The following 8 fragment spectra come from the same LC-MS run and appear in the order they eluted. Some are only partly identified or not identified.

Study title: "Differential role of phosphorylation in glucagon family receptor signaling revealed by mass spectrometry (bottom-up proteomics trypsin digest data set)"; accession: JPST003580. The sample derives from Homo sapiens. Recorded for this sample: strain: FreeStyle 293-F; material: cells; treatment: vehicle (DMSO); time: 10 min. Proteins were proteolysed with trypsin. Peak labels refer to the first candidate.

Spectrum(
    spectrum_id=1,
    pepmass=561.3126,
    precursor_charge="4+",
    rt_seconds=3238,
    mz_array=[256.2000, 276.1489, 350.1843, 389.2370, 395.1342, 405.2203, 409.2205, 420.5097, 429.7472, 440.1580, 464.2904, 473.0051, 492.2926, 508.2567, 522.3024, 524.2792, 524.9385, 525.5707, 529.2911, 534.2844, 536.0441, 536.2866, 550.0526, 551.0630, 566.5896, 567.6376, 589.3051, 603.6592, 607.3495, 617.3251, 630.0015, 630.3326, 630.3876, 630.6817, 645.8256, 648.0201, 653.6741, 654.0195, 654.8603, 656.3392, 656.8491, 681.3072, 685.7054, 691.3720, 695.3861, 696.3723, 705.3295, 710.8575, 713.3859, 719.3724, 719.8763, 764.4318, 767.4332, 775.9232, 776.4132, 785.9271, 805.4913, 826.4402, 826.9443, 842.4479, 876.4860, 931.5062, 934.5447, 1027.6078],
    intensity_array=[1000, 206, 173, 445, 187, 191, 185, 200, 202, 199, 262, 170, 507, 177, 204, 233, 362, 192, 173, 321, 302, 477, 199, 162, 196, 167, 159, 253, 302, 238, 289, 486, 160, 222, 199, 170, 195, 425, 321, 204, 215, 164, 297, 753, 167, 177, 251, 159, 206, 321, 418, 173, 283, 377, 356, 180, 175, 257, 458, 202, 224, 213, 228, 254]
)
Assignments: 389.2370 -> y3, 630.3876 -> y5, 767.4332 -> y6, 534.2844 -> y8++, 654.8603 -> y10++, 719.3724 -> y11++, 775.9232 -> y12++, 826.4402 -> y13++, 492.2926 -> b4, 805.4913 -> b7, 934.5447 -> b8, 589.3051 -> y9-H2O++, 710.8575 -> y11-NH3++, 719.8763 -> y11++ isotope, 826.9443 -> y13++ isotope
Peptide call: LLAH[+57.0215]VTLELQHYHQLLEK
Match confidence: 40%
Lower-ranked matches: [+57.0215]-LLAHVTLELQHYHQLLEK - 35%

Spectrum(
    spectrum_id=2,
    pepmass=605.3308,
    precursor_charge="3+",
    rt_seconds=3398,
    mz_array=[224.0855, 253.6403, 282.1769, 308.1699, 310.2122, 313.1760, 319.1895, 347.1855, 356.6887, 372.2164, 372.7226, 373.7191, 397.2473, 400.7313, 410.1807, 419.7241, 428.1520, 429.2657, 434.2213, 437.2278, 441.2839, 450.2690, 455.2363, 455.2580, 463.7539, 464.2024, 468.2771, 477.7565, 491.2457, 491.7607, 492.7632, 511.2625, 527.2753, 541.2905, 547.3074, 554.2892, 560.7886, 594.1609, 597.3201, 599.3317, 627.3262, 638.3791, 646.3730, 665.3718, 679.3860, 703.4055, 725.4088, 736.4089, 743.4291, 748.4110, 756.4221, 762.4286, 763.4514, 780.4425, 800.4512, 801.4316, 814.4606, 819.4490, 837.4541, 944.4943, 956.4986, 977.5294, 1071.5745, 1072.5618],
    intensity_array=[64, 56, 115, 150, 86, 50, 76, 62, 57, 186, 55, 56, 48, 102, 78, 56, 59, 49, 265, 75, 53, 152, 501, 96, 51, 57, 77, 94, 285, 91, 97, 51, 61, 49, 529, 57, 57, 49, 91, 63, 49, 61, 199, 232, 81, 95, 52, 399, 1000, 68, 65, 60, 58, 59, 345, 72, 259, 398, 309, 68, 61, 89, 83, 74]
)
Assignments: 347.1855 -> y3, 434.2213 -> y4, 547.3074 -> y5, 646.3730 -> y6, 743.4291 -> y7, 372.2164 -> y7++, 814.4606 -> y8, 977.5294 -> y9, 308.1699 -> b2, 455.2363 -> b3, 665.3718 -> b5, 736.4089 -> b6, 837.4541 -> b7, 725.4088 -> y7-H2O, 437.2278 -> b3-H2O, 819.4490 -> b7-H2O, 491.7607 -> b8-H2O++, 527.2753 -> b9-H2O++, 599.3317 -> parent-H2O+++, 282.1769 -> int PLA, 310.2122 -> int PVI, 468.2771 -> int PVISA, 597.3201 -> int PVISAE
Peptide call: [+57.0215]-IHFPLATYAPVISAEK
Match confidence: 65%
Lower-ranked matches: IH[+57.0215]FPLATYAPVISAEK - 10%

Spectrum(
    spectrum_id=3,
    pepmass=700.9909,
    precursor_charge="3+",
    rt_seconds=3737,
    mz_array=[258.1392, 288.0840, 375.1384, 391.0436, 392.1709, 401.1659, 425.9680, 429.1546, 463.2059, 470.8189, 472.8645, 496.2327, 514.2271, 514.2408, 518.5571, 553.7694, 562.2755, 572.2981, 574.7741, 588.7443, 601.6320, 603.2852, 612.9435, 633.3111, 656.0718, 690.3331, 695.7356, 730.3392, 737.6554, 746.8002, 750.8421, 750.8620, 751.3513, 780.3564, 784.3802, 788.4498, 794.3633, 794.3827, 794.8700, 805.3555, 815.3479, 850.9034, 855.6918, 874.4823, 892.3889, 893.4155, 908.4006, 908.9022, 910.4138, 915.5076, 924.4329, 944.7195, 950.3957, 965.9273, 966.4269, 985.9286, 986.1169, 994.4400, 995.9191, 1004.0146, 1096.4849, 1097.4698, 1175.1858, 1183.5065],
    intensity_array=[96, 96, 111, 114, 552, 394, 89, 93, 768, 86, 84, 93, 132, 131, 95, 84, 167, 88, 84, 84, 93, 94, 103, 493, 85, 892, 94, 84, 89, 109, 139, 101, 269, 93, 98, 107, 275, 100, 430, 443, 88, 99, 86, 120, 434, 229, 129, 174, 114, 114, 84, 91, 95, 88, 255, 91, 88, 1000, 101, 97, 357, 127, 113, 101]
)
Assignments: no ion series assigned
Peptide call: none found

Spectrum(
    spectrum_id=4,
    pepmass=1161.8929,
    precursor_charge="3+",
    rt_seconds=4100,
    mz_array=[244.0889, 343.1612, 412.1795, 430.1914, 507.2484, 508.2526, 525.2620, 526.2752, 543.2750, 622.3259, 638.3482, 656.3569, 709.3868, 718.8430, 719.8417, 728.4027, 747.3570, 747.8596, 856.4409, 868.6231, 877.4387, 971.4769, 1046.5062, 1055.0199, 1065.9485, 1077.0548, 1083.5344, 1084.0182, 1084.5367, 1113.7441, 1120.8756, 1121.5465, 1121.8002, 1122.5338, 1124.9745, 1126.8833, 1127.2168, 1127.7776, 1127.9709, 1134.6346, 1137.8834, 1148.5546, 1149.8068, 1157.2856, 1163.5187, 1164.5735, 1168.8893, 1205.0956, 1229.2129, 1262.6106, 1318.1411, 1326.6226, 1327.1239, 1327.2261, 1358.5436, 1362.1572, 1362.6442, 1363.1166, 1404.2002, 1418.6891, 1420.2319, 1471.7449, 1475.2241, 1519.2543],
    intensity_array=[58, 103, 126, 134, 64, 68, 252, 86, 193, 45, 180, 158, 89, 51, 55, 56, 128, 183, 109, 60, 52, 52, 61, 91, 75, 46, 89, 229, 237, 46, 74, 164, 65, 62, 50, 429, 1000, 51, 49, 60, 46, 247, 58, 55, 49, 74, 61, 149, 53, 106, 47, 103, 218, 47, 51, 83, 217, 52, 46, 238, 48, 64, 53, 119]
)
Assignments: 244.0889 -> b2, 343.1612 -> b3, 430.1914 -> b4, 543.2750 -> b5, 656.3569 -> b6, 856.4409 -> b8, 971.4769 -> b9, 1084.5367 -> b10, 1055.0199 -> y20-H2O++, 1519.2543 -> y29-NH3++, 412.1795 -> b4-H2O, 525.2620 -> b5-H2O, 638.3482 -> b6-H2O, 709.3868 -> b7-H2O
Peptide call: ENVSILAEDLEGSLASSVAGPNSESM[+57.0215]IFETTTK
Match confidence: 15%
Lower-ranked matches: ENVSILAEDLEGSLASSVAGPNSESMIFE[+57.0215]TTTK - 10%; ENVSILAEDLEGSLASSVAGPNSE[+57.0215]SMIFETTTK - 10%; ENVSILAEDLE[+57.0215]GSLASSVAGPNSESMIFETTTK - 5%

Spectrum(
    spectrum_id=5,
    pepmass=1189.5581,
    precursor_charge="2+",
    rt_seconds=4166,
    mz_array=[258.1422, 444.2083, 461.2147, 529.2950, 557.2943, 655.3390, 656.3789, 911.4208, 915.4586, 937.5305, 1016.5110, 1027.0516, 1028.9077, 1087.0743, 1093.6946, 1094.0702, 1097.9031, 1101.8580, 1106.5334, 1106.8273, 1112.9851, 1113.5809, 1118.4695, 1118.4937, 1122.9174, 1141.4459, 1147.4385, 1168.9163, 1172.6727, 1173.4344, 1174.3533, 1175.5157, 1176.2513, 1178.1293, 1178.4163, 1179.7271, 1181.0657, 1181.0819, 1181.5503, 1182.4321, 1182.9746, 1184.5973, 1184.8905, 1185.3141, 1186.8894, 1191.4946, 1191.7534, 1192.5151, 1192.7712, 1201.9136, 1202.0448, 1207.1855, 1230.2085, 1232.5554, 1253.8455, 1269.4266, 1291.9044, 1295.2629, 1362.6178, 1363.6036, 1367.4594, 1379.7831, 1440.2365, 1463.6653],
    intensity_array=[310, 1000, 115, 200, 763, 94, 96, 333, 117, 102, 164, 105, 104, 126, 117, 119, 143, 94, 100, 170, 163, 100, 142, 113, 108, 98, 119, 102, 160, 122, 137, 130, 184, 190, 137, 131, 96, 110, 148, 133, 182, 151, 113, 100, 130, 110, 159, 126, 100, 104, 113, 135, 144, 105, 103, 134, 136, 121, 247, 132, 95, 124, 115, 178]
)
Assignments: 1118.4937 -> y9, 1362.6178 -> y11, 1463.6653 -> y12, 911.4208 -> y15++, 258.1422 -> b2, 444.2083 -> b4, 557.2943 -> b5, 915.4586 -> b8, 1016.5110 -> b9, 529.2950 -> a5, 1181.0657 -> parent-NH3++
Peptide call: [+57.0215]-SLADLPNFTPFPDEWTVEDK
Match confidence: 40%

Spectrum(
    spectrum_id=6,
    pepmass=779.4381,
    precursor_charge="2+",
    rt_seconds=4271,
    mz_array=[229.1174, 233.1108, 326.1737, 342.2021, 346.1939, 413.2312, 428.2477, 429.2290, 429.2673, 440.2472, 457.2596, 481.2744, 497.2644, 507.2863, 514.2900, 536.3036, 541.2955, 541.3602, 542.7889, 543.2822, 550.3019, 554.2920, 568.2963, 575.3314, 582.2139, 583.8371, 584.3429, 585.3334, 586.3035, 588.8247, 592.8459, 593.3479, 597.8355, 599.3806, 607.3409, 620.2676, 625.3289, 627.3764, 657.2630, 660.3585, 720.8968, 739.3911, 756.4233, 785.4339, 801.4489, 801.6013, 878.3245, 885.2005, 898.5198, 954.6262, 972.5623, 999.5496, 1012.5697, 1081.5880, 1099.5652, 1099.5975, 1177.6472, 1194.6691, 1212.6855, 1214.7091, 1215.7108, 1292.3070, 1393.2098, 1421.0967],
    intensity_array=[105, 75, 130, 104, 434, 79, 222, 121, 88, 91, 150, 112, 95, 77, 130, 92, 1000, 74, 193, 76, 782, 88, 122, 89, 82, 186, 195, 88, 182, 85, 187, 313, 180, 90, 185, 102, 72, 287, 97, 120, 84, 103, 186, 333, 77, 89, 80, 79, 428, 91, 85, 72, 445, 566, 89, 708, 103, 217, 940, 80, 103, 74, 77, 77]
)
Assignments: 233.1108 -> y2, 346.1939 -> y3, 660.3585 -> y6, 972.5623 -> y9, 1214.7091 -> y11, 457.2596 -> b4, 586.3035 -> b5, 785.4339 -> b7, 898.5198 -> b8, 1012.5697 -> b9, 1099.5975 -> b10, 550.3019 -> b10++, 1212.6855 -> b11, 720.8968 -> b13++, 756.4233 -> y7-NH3, 542.7889 -> y10-NH3++, 326.1737 -> b3-H2O, 568.2963 -> b5-H2O, 1081.5880 -> b10-H2O, 541.2955 -> b10-H2O++, 1194.6691 -> b11-H2O, 597.8355 -> b11-H2O++, 429.2673 -> a4, 229.1174 -> int ID, 342.2021 -> int IID, 428.2477 -> int LNSI, 429.2290 -> int SIID, 1215.7108 -> y11 isotope
Peptide call: LTELEKALNSIIDV
Match confidence: 99%
PTMs: none
From protein: Protein S100-A8 (S100A8, P05109)
Position in protein: 2-15
Order not shown by the fragments: L1-E3, K6-A7

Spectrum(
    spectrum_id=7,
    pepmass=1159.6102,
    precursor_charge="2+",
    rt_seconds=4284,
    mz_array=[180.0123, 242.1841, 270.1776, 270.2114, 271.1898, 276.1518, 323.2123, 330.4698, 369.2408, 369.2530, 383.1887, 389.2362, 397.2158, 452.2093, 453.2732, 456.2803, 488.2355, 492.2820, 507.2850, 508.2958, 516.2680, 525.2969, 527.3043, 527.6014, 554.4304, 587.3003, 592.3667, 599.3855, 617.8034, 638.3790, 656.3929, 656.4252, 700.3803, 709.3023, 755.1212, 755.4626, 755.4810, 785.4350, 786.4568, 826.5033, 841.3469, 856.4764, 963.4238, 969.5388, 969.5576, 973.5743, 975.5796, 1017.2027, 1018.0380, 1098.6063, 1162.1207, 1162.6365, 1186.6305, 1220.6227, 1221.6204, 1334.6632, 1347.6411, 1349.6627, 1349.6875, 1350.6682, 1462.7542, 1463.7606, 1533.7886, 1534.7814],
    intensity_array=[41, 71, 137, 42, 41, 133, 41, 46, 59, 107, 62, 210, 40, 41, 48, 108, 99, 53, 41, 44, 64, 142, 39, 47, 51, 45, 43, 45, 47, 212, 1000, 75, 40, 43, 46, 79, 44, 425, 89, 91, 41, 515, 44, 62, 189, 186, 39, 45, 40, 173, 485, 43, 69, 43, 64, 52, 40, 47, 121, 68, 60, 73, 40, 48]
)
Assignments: 276.1518 -> y2, 389.2362 -> y3, 599.3855 -> y5, 755.4626 -> y7, 826.5033 -> y8, 973.5743 -> y9, 1220.6227 -> y11, 1349.6875 -> y12, 1462.7542 -> y13, 1533.7886 -> y14, 270.1776 -> b2, 369.2530 -> b3, 456.2803 -> b4, 656.3929 -> b6, 785.4350 -> b7, 856.4764 -> b8, 969.5576 -> b9, 1098.6063 -> b10, 525.2969 -> b5-H2O, 638.3790 -> b6-H2O, 242.1841 -> a2, 1221.6204 -> y11 isotope, 1463.7606 -> y13 isotope, 1534.7814 -> y14 isotope
Peptide call: [+57.0215]-LVVSSLEALESC[+57.0215]FAVGPIIEK
Match confidence: 75%

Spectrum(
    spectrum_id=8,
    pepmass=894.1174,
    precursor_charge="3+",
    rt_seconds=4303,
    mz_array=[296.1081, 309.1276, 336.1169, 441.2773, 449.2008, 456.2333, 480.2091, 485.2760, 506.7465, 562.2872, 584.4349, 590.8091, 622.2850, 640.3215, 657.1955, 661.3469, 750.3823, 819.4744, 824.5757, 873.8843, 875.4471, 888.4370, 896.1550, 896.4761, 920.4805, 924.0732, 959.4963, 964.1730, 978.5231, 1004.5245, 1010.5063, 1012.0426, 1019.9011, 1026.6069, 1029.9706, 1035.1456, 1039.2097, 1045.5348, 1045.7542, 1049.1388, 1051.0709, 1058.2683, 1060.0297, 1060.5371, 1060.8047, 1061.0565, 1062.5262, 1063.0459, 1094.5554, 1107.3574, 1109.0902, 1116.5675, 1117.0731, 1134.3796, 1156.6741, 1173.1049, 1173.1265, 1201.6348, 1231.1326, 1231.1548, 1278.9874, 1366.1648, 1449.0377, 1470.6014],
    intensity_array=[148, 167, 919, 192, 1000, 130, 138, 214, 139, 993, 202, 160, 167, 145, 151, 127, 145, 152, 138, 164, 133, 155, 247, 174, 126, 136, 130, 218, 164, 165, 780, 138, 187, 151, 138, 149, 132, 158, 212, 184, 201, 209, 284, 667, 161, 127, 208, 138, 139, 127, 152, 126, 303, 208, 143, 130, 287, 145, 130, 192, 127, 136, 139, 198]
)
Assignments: 1010.5063 -> y17++, 1060.0297 -> y18++, 1116.5675 -> y19++, 1173.1265 -> y20++, 336.1169 -> b2, 449.2008 -> b3, 562.2872 -> b4, 661.3469 -> b5, 1060.5371 -> b18-NH3++, 888.4370 -> parent-NH3+++, 1117.0731 -> y19++ isotope
Peptide call: [+57.0215]-YDLLVSNAIQFLASVC[+57.0215]ERPHYK
Match confidence: 40%